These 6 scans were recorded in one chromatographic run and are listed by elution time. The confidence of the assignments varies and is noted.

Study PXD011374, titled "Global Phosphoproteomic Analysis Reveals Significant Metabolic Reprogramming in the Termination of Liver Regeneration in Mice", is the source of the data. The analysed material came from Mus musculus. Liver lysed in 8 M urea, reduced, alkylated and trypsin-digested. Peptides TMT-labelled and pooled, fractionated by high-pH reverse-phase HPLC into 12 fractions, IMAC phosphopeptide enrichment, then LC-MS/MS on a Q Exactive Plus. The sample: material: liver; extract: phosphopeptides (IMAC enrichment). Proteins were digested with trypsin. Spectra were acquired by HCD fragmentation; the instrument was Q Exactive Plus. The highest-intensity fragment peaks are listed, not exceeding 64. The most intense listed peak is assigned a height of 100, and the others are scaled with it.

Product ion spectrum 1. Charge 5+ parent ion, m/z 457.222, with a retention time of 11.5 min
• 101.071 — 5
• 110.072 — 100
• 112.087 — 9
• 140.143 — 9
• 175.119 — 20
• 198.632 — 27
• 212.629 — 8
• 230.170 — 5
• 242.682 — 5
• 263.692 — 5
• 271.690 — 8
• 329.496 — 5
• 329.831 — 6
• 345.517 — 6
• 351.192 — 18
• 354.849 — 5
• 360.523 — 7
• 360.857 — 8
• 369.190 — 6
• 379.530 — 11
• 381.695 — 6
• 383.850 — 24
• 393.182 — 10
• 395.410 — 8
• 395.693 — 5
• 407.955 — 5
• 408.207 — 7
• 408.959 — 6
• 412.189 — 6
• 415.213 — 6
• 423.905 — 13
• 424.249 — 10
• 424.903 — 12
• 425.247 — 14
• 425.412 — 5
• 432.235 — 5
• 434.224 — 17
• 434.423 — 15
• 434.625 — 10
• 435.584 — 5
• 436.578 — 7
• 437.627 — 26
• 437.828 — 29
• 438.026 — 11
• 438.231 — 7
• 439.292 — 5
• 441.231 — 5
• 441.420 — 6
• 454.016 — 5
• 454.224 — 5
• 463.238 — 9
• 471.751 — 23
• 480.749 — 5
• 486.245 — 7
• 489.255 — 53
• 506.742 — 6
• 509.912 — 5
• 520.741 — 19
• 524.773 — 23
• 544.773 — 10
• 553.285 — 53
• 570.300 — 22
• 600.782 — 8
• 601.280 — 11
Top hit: [TMT6plex]-RRDS[Phospho]SEHGAGGHRPGGPSR
Match probability: 55%
Lower-ranked matches: [TMT6plex]-RRDSS[Phospho]EHGAGGHRPGGPSR (confidence 35%)
The fragments leave the site open.
Source protein: Segment polarity protein dishevelled homolog DVL-2 (Dvl2, Q60838); Neutral mass: 2281.074 Da
Labelled peaks, assuming the first:
• 101.071 — 5 [?]
• 110.072 — 100 [Imm-H]
• 112.087 — 9 [Imm-R-NH3]
• 140.143 — 9 [?]
• 175.119 — 20 [y1]
• 198.632 — 27 [?]
• 212.629 — 8 [?]
• 230.170 — 5 [intact tag]
• 242.682 — 5 [?]
• 263.692 — 5 [?]
• 271.690 — 8 [b2 2+]
• 329.496 — 5 [?]
• 329.831 — 6 [?]
• 345.517 — 6 [?]
• 351.192 — 18 [internal-GHR]
• 354.849 — 5 [?]
• 360.523 — 7 [?]
• 360.857 — 8 [?]
• 369.190 — 6 [y12 3+]
• 379.530 — 11 [?]
• 381.695 — 6 [?]
• 383.850 — 24 [?]
• 393.182 — 10 [b7 3+]
• 395.410 — 8 [?]
• 395.693 — 5 [?]
• 407.955 — 5 [?]
• 408.207 — 7 [?]
• 408.959 — 6 [?]
• 412.189 — 6 [b8 3+]
• 415.213 — 6 [?]
• 423.905 — 13 [?]
• 424.249 — 10 [?]
• 424.903 — 12 [?]
• 425.247 — 14 [?]
• 425.412 — 5 [?]
• 432.235 — 5 [y8 2+]
• 434.224 — 17 [?]
• 434.423 — 15 [?]
• 434.625 — 10 [?]
• 435.584 — 5 [?]
• 436.578 — 7 [?]
• 437.627 — 26 [precursor-H3PO4 5+]
• 437.828 — 29 [precursor-H3PO4 5+ isotope]
• 438.026 — 11 [precursor-H3PO4 5+ 2nd isotope]
• 438.231 — 7 [precursor-H3PO4 5+ 3rd isotope]
• 439.292 — 5 [?]
• 441.231 — 5 [?]
• 441.420 — 6 [?]
• 454.016 — 5 [?]
• 454.224 — 5 [?]
• 463.238 — 9 [?]
• 471.751 — 23 [b6-H3PO4 2+]
• 480.749 — 5 [?]
• 486.245 — 7 [?]
• 489.255 — 53 [y10 2+]
• 506.742 — 6 [?]
• 509.912 — 5 [?]
• 520.741 — 19 [b6 2+]
• 524.773 — 23 [y11 2+]
• 544.773 — 10 [y12-NH3 2+]
• 553.285 — 53 [y12 2+]
• 570.300 — 22 [y6]
• 600.782 — 8 [?]
• 601.280 — 11 [?]

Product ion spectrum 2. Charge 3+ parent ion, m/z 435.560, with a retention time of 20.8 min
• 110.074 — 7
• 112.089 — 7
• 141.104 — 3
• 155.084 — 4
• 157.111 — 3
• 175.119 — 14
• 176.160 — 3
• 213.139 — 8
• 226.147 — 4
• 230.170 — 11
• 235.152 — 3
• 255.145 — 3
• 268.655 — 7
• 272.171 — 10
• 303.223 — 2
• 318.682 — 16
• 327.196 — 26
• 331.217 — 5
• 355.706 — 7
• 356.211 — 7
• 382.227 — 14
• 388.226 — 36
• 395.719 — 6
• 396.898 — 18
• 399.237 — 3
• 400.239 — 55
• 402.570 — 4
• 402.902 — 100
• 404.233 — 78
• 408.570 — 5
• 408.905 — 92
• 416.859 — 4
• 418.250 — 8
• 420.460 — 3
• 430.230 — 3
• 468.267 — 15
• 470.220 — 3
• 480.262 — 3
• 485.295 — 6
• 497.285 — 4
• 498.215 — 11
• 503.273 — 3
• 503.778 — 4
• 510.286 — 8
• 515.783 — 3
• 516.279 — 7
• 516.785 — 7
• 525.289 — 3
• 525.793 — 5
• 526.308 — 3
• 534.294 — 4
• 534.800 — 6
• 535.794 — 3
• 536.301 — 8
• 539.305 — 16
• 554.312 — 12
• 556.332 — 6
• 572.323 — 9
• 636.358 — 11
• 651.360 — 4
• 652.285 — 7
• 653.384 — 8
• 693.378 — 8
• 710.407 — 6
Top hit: [TMT6plex]-TS[Phospho]PGPAGRPR
Match probability: 98%
Molecular formula: C49[13C]4H91N17[15N]O18P; Source protein: NOC2 like nucleolar associated transcriptional repressor (Noc2l, J3QK52); Neutral mass: 1303.658 Da
Labelled peaks:
• 110.074 — 7 [?]
• 112.089 — 7 [?]
• 141.104 — 3 [?]
• 155.084 — 4 [?]
• 157.111 — 3 [?]
• 175.119 — 14 [y1]
• 176.160 — 3 [?]
• 213.139 — 8 [?]
• 226.147 — 4 [?]
• 230.170 — 11 [intact tag]
• 235.152 — 3 [?]
• 255.145 — 3 [y2-NH3]
• 268.655 — 7 [?]
• 272.171 — 10 [y2]
• 303.223 — 2 [a1]
• 318.682 — 16 [y6-NH3 2+]
• 327.196 — 26 [y6 2+]
• 331.217 — 5 [b1]
• 355.706 — 7 [y7 2+]
• 356.211 — 7 [?]
• 382.227 — 14 [?]
• 388.226 — 36 [?]
• 395.719 — 6 [y8-NH3 2+]
• 396.898 — 18 [?]
• 399.237 — 3 [?]
• 400.239 — 55 [b2-H3PO4]
• 402.570 — 4 [?]
• 402.902 — 100 [precursor-H3PO4 3+]
• 404.233 — 78 [y8 2+]
• 408.570 — 5 [?]
• 408.905 — 92 [?]
• 416.859 — 4 [?]
• 418.250 — 8 [?]
• 420.460 — 3 [?]
• 430.230 — 3 [?]
• 468.267 — 15 [y4-NH3]
• 470.220 — 3 [a2]
• 480.262 — 3 [?]
• 485.295 — 6 [y4]
• 497.285 — 4 [?]
• 498.215 — 11 [b2]
• 503.273 — 3 [?]
• 503.778 — 4 [?]
• 510.286 — 8 [?]
• 515.783 — 3 [?]
• 516.279 — 7 [?]
• 516.785 — 7 [?]
• 525.289 — 3 [?]
• 525.793 — 5 [?]
• 526.308 — 3 [?]
• 534.294 — 4 [?]
• 534.800 — 6 [?]
• 535.794 — 3 [?]
• 536.301 — 8 [?]
• 539.305 — 16 [y5-NH3]
• 554.312 — 12 [b4-H3PO4]
• 556.332 — 6 [y5]
• 572.323 — 9 [?]
• 636.358 — 11 [y6-NH3]
• 651.360 — 4 [b5-H3PO4]
• 652.285 — 7 [b4]
• 653.384 — 8 [y6]
• 693.378 — 8 [y7-NH3]
• 710.407 — 6 [y7]

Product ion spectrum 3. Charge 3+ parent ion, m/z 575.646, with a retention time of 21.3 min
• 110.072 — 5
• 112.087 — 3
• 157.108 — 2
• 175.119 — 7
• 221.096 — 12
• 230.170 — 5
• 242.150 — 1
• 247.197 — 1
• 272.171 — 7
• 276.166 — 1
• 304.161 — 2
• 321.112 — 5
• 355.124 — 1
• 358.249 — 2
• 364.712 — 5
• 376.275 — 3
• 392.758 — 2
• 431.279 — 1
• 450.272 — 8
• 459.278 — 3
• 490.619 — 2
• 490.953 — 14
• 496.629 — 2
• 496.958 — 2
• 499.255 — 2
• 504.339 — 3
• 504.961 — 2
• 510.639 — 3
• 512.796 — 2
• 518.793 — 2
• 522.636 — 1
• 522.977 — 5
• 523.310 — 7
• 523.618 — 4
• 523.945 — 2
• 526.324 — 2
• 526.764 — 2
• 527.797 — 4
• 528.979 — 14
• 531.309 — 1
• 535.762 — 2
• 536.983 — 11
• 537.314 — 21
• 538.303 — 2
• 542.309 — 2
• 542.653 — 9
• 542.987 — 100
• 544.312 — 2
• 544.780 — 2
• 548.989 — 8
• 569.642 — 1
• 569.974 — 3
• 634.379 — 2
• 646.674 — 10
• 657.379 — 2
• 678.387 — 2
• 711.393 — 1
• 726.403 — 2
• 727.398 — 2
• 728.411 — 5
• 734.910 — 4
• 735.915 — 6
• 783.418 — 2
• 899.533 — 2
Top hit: [TMT6plex]-K[TMT6plex]AGS[Phospho]DAAASRPR
Match probability: 99%
Molecular formula: C63[13C]8H124N21[15N]2O24P; Source protein: Large ribosomal subunit protein eL6 (Rpl6, P47911); Neutral mass: 1723.916 Da
Labelled peaks:
• 110.072 — 5 [?]
• 112.087 — 3 [Imm-R-NH3]
• 157.108 — 2 [y1-H2O]
• 175.119 — 7 [y1]
• 221.096 — 12 [?]
• 230.170 — 5 [intact tag]
• 242.150 — 1 [?]
• 247.197 — 1 [?]
• 272.171 — 7 [y2]
• 276.166 — 1 [?]
• 304.161 — 2 [?]
• 321.112 — 5 [?]
• 355.124 — 1 [?]
• 358.249 — 2 [b3 2+]
• 364.712 — 5 [y7 2+]
• 376.275 — 3 [?]
• 392.758 — 2 [b4-H3PO4 2+]
• 431.279 — 1 [?]
• 450.272 — 8 [b5-H3PO4 2+]
• 459.278 — 3 [?]
• 490.619 — 2 [?]
• 490.953 — 14 [?]
• 496.629 — 2 [?]
• 496.958 — 2 [?]
• 499.255 — 2 [b5 2+]
• 504.339 — 3 [?]
• 504.961 — 2 [?]
• 510.639 — 3 [?]
• 512.796 — 2 [?]
• 518.793 — 2 [?]
• 522.636 — 1 [?]
• 522.977 — 5 [?]
• 523.310 — 7 [?]
• 523.618 — 4 [?]
• 523.945 — 2 [?]
• 526.324 — 2 [?]
• 526.764 — 2 [?]
• 527.797 — 4 [?]
• 528.979 — 14 [?]
• 531.309 — 1 [?]
• 535.762 — 2 [?]
• 536.983 — 11 [?]
• 537.314 — 21 [?]
• 538.303 — 2 [?]
• 542.309 — 2 [?]
• 542.653 — 9 [?]
• 542.987 — 100 [precursor-H3PO4 3+]
• 544.312 — 2 [?]
• 544.780 — 2 [?]
• 548.989 — 8 [?]
• 569.642 — 1 [precursor-H2O 3+]
• 569.974 — 3 [precursor-NH3 3+]
• 634.379 — 2 [?]
• 646.674 — 10 [?]
• 657.379 — 2 [y6]
• 678.387 — 2 [b10-H3PO4 2+]
• 711.393 — 1 [y7-NH3]
• 726.403 — 2 [?]
• 727.398 — 2 [?]
• 728.411 — 5 [y7]
• 734.910 — 4 [?]
• 735.915 — 6 [?]
• 783.418 — 2 [?]
• 899.533 — 2 [b5-H3PO4]

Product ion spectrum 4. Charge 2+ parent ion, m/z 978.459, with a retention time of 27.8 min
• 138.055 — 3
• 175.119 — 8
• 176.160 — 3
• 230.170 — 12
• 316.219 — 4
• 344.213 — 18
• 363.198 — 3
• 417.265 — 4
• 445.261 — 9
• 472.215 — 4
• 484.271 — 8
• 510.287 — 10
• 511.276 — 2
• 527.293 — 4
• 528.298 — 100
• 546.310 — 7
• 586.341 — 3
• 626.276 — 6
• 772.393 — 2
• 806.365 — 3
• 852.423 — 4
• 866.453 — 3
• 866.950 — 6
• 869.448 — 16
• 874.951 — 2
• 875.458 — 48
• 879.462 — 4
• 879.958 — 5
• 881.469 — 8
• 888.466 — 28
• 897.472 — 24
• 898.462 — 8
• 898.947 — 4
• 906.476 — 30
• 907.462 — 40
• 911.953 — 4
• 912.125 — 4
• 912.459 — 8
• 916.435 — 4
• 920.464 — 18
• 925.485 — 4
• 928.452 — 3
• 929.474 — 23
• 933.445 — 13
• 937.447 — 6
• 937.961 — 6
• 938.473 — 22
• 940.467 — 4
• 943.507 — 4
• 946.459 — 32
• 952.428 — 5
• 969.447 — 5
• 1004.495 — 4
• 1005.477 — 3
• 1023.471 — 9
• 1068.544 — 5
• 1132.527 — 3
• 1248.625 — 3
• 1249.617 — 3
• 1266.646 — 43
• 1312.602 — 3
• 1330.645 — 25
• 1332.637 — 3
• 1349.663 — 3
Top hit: [TMT6plex]-NTT[Phospho]PTGAAPPAGM[Oxidation]TSTR
Match probability: 98%
Molecular formula: C74[13C]4H132N22[15N]O31PS; Source protein: Microtubule-associated protein 4 (Map4, P27546); Neutral mass: 1954.903 Da
Labelled peaks:
• 138.055 — 3 [?]
• 175.119 — 8 [y1]
• 176.160 — 3 [?]
• 230.170 — 12 [intact tag]
• 316.219 — 4 [a1]
• 344.213 — 18 [b1]
• 363.198 — 3 [y3]
• 417.265 — 4 [a2]
• 445.261 — 9 [b2]
• 472.215 — 4 [?]
• 484.271 — 8 [?]
• 510.287 — 10 [?]
• 511.276 — 2 [?]
• 527.293 — 4 [?]
• 528.298 — 100 [b3-H3PO4]
• 546.310 — 7 [?]
• 586.341 — 3 [?]
• 626.276 — 6 [b3]
• 772.393 — 2 [y8-CH4SO]
• 806.365 — 3 [b5-H2O]
• 852.423 — 4 [?]
• 866.453 — 3 [?]
• 866.950 — 6 [?]
• 869.448 — 16 [y9-CH4SO]
• 874.951 — 2 [?]
• 875.458 — 48 [?]
• 879.462 — 4 [?]
• 879.958 — 5 [?]
• 881.469 — 8 [?]
• 888.466 — 28 [?]
• 897.472 — 24 [?]
• 898.462 — 8 [?]
• 898.947 — 4 [?]
• 906.476 — 30 [?]
• 907.462 — 40 [?]
• 911.953 — 4 [?]
• 912.125 — 4 [?]
• 912.459 — 8 [?]
• 916.435 — 4 [?]
• 920.464 — 18 [?]
• 925.485 — 4 [b8-H3PO4]
• 928.452 — 3 [?]
• 929.474 — 23 [precursor-H3PO4 2+]
• 933.445 — 13 [y9]
• 937.447 — 6 [?]
• 937.961 — 6 [?]
• 938.473 — 22 [?]
• 940.467 — 4 [?]
• 943.507 — 4 [?]
• 946.459 — 32 [precursor-CH4SO 2+]
• 952.428 — 5 [b7]
• 969.447 — 5 [precursor-H2O 2+]
• 1004.495 — 4 [?]
• 1005.477 — 3 [?]
• 1023.471 — 9 [b8]
• 1068.544 — 5 [y12-CH4SO]
• 1132.527 — 3 [?]
• 1248.625 — 3 [?]
• 1249.617 — 3 [?]
• 1266.646 — 43 [y14-CH4SO]
• 1312.602 — 3 [?]
• 1330.645 — 25 [y14]
• 1332.637 — 3 [?]
• 1349.663 — 3 [?]

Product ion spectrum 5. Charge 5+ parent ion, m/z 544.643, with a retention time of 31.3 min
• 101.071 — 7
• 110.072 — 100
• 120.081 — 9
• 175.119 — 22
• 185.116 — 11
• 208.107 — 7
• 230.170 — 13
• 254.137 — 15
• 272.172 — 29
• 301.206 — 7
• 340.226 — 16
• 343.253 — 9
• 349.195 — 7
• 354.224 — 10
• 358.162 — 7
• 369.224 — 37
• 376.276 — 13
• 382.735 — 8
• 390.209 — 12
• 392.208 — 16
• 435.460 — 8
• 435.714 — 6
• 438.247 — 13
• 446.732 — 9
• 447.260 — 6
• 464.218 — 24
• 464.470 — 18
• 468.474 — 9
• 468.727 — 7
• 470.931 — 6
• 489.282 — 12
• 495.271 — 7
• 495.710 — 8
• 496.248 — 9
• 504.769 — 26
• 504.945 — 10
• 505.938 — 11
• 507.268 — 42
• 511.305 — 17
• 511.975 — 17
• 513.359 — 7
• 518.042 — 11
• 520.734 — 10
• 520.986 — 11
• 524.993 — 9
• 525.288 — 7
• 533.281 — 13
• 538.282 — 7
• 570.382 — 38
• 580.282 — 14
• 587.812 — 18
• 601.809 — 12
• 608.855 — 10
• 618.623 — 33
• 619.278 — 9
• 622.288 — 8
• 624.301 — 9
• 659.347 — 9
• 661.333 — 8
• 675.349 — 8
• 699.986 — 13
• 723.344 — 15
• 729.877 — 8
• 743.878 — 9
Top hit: [TMT6plex]-LLGGHGEDGHFHHDDQDSS[Phospho]PPR
Match probability: 95%
Molecular formula: C109[13C]4H165N35[15N]O41P; Source protein: BUD13 homolog (Bud13, Q8R149); Neutral mass: 2718.179 Da
Labelled peaks:
• 101.071 — 7 [Imm-Q]
• 110.072 — 100 [Imm-H]
• 120.081 — 9 [Imm-F]
• 175.119 — 22 [y1]
• 185.116 — 11 [y3 2+]
• 208.107 — 7 [?]
• 230.170 — 13 [intact tag]
• 254.137 — 15 [?]
• 272.172 — 29 [y2]
• 301.206 — 7 [?]
• 340.226 — 16 [?]
• 343.253 — 9 [b1]
• 349.195 — 7 [?]
• 354.224 — 10 [b5 2+]
• 358.162 — 7 [?]
• 369.224 — 37 [y3]
• 376.276 — 13 [?]
• 382.735 — 8 [b6 2+]
• 390.209 — 12 [?]
• 392.208 — 16 [?]
• 435.460 — 8 [?]
• 435.714 — 6 [?]
• 438.247 — 13 [y4-H3PO4]
• 446.732 — 9 [?]
• 447.260 — 6 [b7 2+]
• 464.218 — 24 [?]
• 464.470 — 18 [?]
• 468.474 — 9 [?]
• 468.727 — 7 [?]
• 470.931 — 6 [?]
• 489.282 — 12 [?]
• 495.271 — 7 [?]
• 495.710 — 8 [?]
• 496.248 — 9 [b12 3+]
• 504.769 — 26 [b8 2+]
• 504.945 — 10 [?]
• 505.938 — 11 [?]
• 507.268 — 42 [?]
• 511.305 — 17 [?]
• 511.975 — 17 [?]
• 513.359 — 7 [b3]
• 518.042 — 11 [?]
• 520.734 — 10 [?]
• 520.986 — 11 [?]
• 524.993 — 9 [?]
• 525.288 — 7 [?]
• 533.281 — 13 [b9 2+]
• 538.282 — 7 [?]
• 570.382 — 38 [b4]
• 580.282 — 14 [b14 3+]
• 587.812 — 18 [?]
• 601.809 — 12 [b10 2+]
• 608.855 — 10 [?]
• 618.623 — 33 [b15 3+]
• 619.278 — 9 [?]
• 622.288 — 8 [?]
• 624.301 — 9 [?]
• 659.347 — 9 [?]
• 661.333 — 8 [?]
• 675.349 — 8 [b11 2+]
• 699.986 — 13 [?]
• 723.344 — 15 [?]
• 729.877 — 8 [?]
• 743.878 — 9 [b12 2+]

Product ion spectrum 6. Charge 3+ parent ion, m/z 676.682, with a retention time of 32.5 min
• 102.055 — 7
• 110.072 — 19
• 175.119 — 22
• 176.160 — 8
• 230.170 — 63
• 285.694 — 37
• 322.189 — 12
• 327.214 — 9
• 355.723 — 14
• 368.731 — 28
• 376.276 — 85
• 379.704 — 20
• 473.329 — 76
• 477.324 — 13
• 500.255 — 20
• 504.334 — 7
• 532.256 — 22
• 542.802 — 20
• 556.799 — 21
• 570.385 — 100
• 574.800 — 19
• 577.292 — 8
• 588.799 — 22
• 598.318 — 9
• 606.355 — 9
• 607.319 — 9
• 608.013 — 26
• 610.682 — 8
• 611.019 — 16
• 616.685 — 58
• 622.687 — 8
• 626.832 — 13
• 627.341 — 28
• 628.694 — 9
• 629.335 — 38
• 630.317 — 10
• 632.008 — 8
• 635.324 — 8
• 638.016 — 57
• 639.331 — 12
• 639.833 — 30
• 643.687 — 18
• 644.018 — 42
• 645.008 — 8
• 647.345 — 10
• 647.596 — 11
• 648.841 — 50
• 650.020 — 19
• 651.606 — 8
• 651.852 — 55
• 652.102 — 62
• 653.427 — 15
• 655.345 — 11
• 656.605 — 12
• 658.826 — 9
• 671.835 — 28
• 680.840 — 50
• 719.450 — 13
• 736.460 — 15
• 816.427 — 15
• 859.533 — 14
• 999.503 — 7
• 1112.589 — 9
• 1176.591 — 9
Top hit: [TMT6plex]-RQEM[Oxidation]ESGITT[Phospho]PPK[TMT6plex]
Match probability: 95%
Molecular formula: C77[13C]8H145N20[15N]2O30PS; Source protein: Neurofibromin (Nf1, Q04690); Neutral mass: 2027.024 Da
Labelled peaks:
• 102.055 — 7 [Imm-E]
• 110.072 — 19 [?]
• 175.119 — 22 [?]
• 176.160 — 8 [?]
• 230.170 — 63 [intact tag]
• 285.694 — 37 [y3 2+]
• 322.189 — 12 [b3 2+]
• 327.214 — 9 [y4-H3PO4 2+]
• 355.723 — 14 [?]
• 368.731 — 28 [?]
• 376.276 — 85 [y1]
• 379.704 — 20 [?]
• 473.329 — 76 [y2]
• 477.324 — 13 [?]
• 500.255 — 20 [?]
• 504.334 — 7 [?]
• 532.256 — 22 [b7 2+]
• 542.802 — 20 [?]
• 556.799 — 21 [?]
• 570.385 — 100 [y3]
• 574.800 — 19 [?]
• 577.292 — 8 [?]
• 588.799 — 22 [b8 2+]
• 598.318 — 9 [?]
• 606.355 — 9 [?]
• 607.319 — 9 [?]
• 608.013 — 26 [?]
• 610.682 — 8 [?]
• 611.019 — 16 [?]
• 616.685 — 58 [?]
• 622.687 — 8 [?]
• 626.832 — 13 [?]
• 627.341 — 28 [?]
• 628.694 — 9 [?]
• 629.335 — 38 [?]
• 630.317 — 10 [b9-H2O 2+]
• 632.008 — 8 [?]
• 635.324 — 8 [?]
• 638.016 — 57 [?]
• 639.331 — 12 [?]
• 639.833 — 30 [?]
• 643.687 — 18 [?]
• 644.018 — 42 [precursor-H3PO4 3+]
• 645.008 — 8 [?]
• 647.345 — 10 [?]
• 647.596 — 11 [?]
• 648.841 — 50 [?]
• 650.020 — 19 [?]
• 651.606 — 8 [?]
• 651.852 — 55 [?]
• 652.102 — 62 [?]
• 653.427 — 15 [y4-H3PO4]
• 655.345 — 11 [precursor-CH4SO 3+]
• 656.605 — 12 [?]
• 658.826 — 9 [?]
• 671.835 — 28 [?]
• 680.840 — 50 [b10-H3PO4 2+]
• 719.450 — 13 [?]
• 736.460 — 15 [?]
• 816.427 — 15 [?]
• 859.533 — 14 [?]
• 999.503 — 7 [b7-CH4SO]
• 1112.589 — 9 [b8-CH4SO]
• 1176.591 — 9 [b8]